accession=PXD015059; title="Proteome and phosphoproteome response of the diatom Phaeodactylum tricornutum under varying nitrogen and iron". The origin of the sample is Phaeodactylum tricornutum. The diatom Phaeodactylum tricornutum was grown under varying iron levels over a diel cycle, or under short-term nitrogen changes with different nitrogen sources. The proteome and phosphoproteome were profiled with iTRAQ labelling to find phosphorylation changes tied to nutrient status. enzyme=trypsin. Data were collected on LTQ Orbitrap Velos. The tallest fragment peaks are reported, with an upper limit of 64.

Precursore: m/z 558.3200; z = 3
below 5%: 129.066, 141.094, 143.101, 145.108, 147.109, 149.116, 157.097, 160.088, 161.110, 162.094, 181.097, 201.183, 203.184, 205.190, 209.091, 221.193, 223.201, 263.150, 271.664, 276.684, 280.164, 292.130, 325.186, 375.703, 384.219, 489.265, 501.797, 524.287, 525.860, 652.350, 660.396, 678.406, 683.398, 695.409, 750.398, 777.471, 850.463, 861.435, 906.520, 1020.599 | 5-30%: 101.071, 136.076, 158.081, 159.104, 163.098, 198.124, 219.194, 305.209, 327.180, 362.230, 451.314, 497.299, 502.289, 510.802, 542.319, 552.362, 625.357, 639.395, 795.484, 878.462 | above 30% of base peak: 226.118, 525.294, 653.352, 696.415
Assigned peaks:
- 451.314: y1 +K(+304.21)
- 552.362: y2 +T
- 276.684: y2^2+
- 639.395: y3 +S
- 696.415: y4 +G
- 795.484: y5 +V
- 1020.599: y7 +PQ
- 510.802: y7^2+
- 362.230: b1 +(+304.21)-G
- 525.294: b2 +Y
- 653.352: b3 +Q
- 750.398: b4 +P
- 878.462: b5 +Q
- 678.406: y4-H2O
- 777.471: y5-H2O
- 906.520: y6-NH3
- 501.797: y7-H2O^2+
- 502.289: y7-NH3^2+
- 861.435: b5-NH3
- 497.299: a2
- 625.357: a3
- 850.463: a5
- 157.097: internal VG
- 198.124: internal QP-CO
- 226.118: internal QP
- 292.130: internal YQ
- 325.186: internal PQV
- 101.071: imm(Q)
- 136.076: imm(Y)
- 305.209: cleaved tag
What it could be: {"(+304.21)-GYQPQVGSTK(+304.21)": "99%"}
PTMs: an iTRAQ 8-plex tag on the N-terminus and an iTRAQ 8-plex tag on K10
Elemental formula: C60[13C]14H121N19[15N]2O22
Explained intensity: 78%
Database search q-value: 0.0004
Protein: beta-ketoacyl-[acyl-carrier-protein] synthase I (A0A172E6T0)
Measured neutral mass: 1671.938 Da
Order not fixed by the main ion series: none